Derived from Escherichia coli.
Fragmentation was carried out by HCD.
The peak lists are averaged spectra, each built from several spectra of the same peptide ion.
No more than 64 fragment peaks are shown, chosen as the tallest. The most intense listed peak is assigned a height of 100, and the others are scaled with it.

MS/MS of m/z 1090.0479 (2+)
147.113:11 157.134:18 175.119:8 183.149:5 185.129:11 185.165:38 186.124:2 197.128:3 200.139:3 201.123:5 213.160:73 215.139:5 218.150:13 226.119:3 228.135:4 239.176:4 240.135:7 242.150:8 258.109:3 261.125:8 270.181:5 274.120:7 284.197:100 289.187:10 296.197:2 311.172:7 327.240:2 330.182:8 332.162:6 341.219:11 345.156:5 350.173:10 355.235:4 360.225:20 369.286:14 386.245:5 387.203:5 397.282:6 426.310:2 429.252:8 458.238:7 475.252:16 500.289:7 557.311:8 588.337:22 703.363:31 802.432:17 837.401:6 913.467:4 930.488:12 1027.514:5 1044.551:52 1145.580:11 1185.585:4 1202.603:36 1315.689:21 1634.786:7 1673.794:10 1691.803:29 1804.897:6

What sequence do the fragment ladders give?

The precursor ion (m/z 1090.0479, charge 2+) has a neutral mass of 2178.081 Da.

y ions read from the C-terminal end; the starting point is water plus a proton (19.018):
y1 147.113: +128.095 = K
y2 218.150: +71.037 = A
y3 289.187: +71.037 = A
y4 360.225: +71.038 = A
y5 475.252: +115.027 = D
y6 588.337: +113.085 = L/I
y7 703.363: +115.026 = D
y8 802.432: +99.069 = V
y9 930.488: +128.056 = Q
y11 1145.580: +215.092 = tentatively N + T, or Q + S, order unknown
y12 1202.603: +57.023 = G
y13 1315.689: +113.086 = L/I
Remainder from the last y ion to MH+: 863.40 = residues left unassigned

In the b series, reading runs from the N-terminus and begins at a proton (1.007):
b2 213.160: +212.153 = tentatively L/I + V, order unknown
b3 284.197: +71.037 = A
b4 397.282: +113.085 = L/I

From b 397.282, y 1315.689 and the neutral mass: 467.12 = residues left unassigned

So far the sequence reads [gap 212.153]AL[gap 467.12]LG[gap 215.092]QVDLDAAAK, with masses in place of the unread parts. Read L as L or I.

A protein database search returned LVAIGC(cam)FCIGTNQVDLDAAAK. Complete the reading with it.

The gap of 212.153 is LV, calculated 212.152.
The gap of 467.12 is GC(cam)FC, calculated 467.130.
The gap of 215.092 is TN, calculated 215.091.
Peptide mass: 2178.081 Da (calculated).

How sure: very strong, 99%
Marked peaks: 284.20: b3; 213.16: b2; 185.17: a2; 1202.60: y12; 703.36: y7; 588.34: y6; 1315.69: y13; 360.23: y4; 157.13: internal AI-CO; 802.43: y8; 475.25: y5; 369.29: a4; 218.15: y2; 930.49: y9; 341.22: internal VAIG; 147.11: y1; 1145.58: y11; 185.13: internal AI; 289.19: y3; 242.15: internal AIG; 274.12: internal CIG; 397.28: b4; 1027.51: y10-NH3; 201.12: y2-NH3; 913.47: y9-NH3; 1185.59: y12-NH3; 228.14: internal QV; 200.14: y2-H2O; 258.11: internal DAA